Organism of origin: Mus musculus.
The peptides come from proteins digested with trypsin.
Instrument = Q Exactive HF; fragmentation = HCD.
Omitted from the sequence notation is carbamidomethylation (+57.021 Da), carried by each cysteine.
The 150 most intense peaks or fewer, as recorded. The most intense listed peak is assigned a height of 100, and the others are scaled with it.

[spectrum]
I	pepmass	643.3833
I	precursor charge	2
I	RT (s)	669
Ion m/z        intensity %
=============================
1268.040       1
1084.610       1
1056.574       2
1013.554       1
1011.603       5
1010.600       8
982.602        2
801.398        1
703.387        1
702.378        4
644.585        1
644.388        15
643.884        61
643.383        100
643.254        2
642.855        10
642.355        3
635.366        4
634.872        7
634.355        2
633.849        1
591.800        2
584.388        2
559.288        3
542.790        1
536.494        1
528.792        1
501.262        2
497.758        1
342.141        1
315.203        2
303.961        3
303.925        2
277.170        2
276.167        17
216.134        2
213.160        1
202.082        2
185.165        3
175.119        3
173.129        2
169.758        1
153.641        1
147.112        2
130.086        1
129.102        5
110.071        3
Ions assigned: [(175.12, "y1 +R"), (276.17, "y2 +T"), (702.38, "y6"), (213.16, "b2 +VI"), (584.39, "b5 +SKR"), (1010.60, "b9"), (1056.57, "y9-NH3"), (528.79, "y9-NH3 2+"), (185.17, "a2"), (982.60, "a9"), (634.87, "precursor-NH3 2+"), (643.38, "precursor 2+"), (216.13, "int(SK)"), (277.17, "y2 iso1"), (643.88, "precursor 2+ iso1"), (644.39, "precursor 2+ iso2"), (703.39, "y6 iso1"), (1011.60, "b9 iso1")]
Likeliest peptide: VISKRPISETR (fairly high)
PTMs: none
Molecular formula: C55H100N18O17
Calculated mass: 1284.7514 Da
Precursor mass error: +0.5 ppm
Matched intensity: 79%
Observed mass: 1284.752 Da
Order not shown by the fragments: V1-I2, S3-R5, P6-E9